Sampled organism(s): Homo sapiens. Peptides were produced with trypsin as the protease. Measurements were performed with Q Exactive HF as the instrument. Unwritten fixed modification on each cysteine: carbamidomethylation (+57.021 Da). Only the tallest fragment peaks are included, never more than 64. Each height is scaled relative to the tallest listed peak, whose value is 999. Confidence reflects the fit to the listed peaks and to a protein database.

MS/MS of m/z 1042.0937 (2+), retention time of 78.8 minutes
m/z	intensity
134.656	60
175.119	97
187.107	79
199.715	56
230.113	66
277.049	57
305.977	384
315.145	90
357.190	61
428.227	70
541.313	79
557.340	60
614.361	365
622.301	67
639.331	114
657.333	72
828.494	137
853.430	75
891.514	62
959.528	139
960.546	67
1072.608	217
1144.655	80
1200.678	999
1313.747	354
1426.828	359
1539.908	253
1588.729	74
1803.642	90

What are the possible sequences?
TQAGWLLLGALMTLGPSVVR
Estimated confidence: secure, 99%

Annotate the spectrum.
175.119 y1 | 187.107 internal SV | 230.113 b2 | 315.145 internal AGW | 357.190 internal GWL | 428.227 internal AGWL | 557.340 y5 | 614.361 y6 | 639.331 b6-H2O | 657.333 b6 | 828.494 y8 | 959.528 y9 | 1072.608 y10 | 1200.678 y12 | 1313.747 y13 | 1426.828 y14 | 1539.908 y15

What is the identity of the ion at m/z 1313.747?
m/z 1313.747 is identified as y13, representing the last 13 residues (LGALMTLGPSVVR), charge 1+.